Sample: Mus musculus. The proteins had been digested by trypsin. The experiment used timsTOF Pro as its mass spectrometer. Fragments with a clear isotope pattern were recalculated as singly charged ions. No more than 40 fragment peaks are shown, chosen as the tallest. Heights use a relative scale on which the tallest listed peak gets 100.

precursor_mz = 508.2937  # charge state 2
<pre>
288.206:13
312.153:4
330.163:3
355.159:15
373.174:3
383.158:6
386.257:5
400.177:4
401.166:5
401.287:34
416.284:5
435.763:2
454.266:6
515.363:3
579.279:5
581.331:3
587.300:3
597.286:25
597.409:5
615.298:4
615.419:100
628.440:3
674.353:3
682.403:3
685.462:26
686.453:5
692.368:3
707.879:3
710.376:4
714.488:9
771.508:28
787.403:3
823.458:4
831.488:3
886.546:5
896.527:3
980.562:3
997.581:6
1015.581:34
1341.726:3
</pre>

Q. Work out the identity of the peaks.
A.
- y2, 288.206
- y3, 401.287
- y4, 615.419
- y5, 714.488
- y6, 771.508
- y6^2, 386.257
- y7, 886.546
- b4, 401.166
- b5, 615.298
- y4-H2O, 597.409
- b4-H2O, 383.158
- b5-H2O, 597.286
- b6-H2O, 710.376
- b7-H2O, 823.458
- a4, 373.174
- a5, 587.300
- p, 1015.581

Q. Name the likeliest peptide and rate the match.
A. EDGVK[+86.0368]LLR - 90%

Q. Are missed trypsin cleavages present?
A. No site was missed.